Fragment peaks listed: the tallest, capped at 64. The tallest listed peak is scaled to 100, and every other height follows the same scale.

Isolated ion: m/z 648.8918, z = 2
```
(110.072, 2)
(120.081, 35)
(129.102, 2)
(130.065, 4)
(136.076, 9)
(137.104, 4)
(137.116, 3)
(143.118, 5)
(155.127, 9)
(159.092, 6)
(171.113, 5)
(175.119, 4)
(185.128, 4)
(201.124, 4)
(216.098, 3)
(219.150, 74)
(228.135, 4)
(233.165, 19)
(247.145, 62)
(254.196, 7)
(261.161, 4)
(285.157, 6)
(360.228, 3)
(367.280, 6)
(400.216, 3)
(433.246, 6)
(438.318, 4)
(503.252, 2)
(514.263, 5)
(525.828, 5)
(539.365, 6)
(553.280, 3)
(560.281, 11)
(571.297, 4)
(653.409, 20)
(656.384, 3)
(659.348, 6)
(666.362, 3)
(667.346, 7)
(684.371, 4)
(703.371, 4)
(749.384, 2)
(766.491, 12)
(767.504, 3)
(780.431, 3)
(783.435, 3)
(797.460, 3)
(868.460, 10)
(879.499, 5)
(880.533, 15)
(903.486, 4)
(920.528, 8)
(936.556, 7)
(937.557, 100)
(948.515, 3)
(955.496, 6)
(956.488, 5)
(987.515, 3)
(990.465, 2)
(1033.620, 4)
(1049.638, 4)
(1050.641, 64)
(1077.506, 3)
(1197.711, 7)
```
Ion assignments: y1 +K(+8) at 155.127, y2 +V at 254.196, y3 +L at 367.280, y4 +A at 438.318, y5 +T at 539.365, y6 +N at 653.409, y7 +L at 766.491, y8 +N at 880.533, y9 +G at 937.557, y10 +I at 1050.641, y10^2+ at 525.828, y11 +F at 1197.711, b2 +VF at 247.145, b3 +I at 360.228, y1-H2O at 137.116, y9-NH3 at 920.528, y10-NH3 at 1033.620, b5-NH3 at 514.263, a2 at 219.150, int. IG-CO at 143.118, int. IG at 171.113, int. AL at 185.128, int. NT at 216.098, int. NL at 228.135, int. FI-CO at 233.165, int. FI at 261.161, int. IGN at 285.157, imm. F at 120.081
Possible identities:
1. VFIGNLNTALVK(+8) - 90%
2. VFIGNLNTAIVK(+8) - 10%
Chemical formula: C54[13C]6H101N13[15N]2O16; Precursor mass error: -0.2 ppm; Precursor neutral mass: 1295.769 Da; Stretches of unproven order: none

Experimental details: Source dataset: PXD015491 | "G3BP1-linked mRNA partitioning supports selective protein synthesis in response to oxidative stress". Organism(s): Homo sapiens. The study asks how the stress granule nucleator G3BP1 partitions mRNAs and proteins under arsenite-induced oxidative stress in prostate cancer PC-3 cells. For proteomics, APEX proximity labelling compared heavy SILAC cells expressing APEX-G3BP1 with light SILAC cells expressing empty APEX vector, with or without arsenite. Biotinylated proteins were pulled down with streptavidin and the light and heavy samples were mixed per run. The sample: strain: PC-3; material: cells; extract: streptavidin pull-down of APEX-biotinylated proteins; silac mix: light empty-vector APEX control and heavy APEX-G3BP1. The protease here was trypsin. The fragmentation method was HCD, and the measurements were made on Orbitrap Fusion Lumos.